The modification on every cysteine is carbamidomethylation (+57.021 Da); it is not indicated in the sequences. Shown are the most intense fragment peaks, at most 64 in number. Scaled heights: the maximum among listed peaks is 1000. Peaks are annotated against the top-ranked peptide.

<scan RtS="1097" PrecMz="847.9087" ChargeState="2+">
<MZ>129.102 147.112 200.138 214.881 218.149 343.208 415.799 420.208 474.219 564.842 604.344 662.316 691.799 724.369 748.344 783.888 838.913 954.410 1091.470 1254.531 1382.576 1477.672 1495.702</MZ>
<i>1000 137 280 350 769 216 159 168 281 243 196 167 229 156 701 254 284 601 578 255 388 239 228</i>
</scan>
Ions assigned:
147.112 → y1
218.149 → y2
420.208 → y4
662.316 → y6
954.410 → y8
1091.470 → y9
1254.531 → y10
1382.576 → y12
691.799 → y12++
1495.702 → y13
748.344 → y13++
200.138 → b2
604.344 → b6
1477.672 → b13
129.102 → y1-H2O
724.369 → b7-NH3
838.913 → precursor-H2O++
Possible sequences:
1. AKLGAYHYENQSDAK (99%)
Modifications: none; Monoisotopic mass: 1693.8060 Da; Error: -1.9 ppm; Explained intensity: 81%; Backbone bonds with an ion: 9 of 14; From protein: glutathione transferase (100115049, A0A7M6US12); Position in protein: 100-114; Organism: Nasonia vitripennis; Residues whose order the peaks leave open: A1-K2, G4-A5, Y8-E9, N10-Q11, S12-D13

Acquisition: Organism(s): Nasonia vitripennis. Digest: trypsin. The mass spectrometer used for acquisition was Q Exactive HF.